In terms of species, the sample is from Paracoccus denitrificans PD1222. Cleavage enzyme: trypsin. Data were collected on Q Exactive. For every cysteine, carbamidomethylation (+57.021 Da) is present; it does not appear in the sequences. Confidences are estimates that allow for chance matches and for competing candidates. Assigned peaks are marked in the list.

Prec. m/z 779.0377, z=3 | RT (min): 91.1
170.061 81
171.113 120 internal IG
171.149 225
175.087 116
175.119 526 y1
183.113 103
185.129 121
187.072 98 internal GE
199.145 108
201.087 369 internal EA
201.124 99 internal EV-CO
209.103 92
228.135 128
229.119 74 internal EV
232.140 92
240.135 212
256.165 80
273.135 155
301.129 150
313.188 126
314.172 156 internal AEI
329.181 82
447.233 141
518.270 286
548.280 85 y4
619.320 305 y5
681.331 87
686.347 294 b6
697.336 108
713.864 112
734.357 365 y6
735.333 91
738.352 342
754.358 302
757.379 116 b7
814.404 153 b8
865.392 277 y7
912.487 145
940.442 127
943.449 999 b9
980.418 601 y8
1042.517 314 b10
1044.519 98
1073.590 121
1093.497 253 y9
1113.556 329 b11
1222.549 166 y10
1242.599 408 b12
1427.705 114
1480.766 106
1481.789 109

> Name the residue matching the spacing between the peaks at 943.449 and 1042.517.
The match is valine (V): gap 99.068, residue mass 99.068.

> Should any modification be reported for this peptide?
No reportable modification.

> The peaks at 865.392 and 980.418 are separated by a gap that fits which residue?
The gap is 115.026, which matches aspartate (D), residue mass 115.027.

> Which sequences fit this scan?
RTEIGEAGEVAEIDMDAMIER
Assignment confidence: 0.99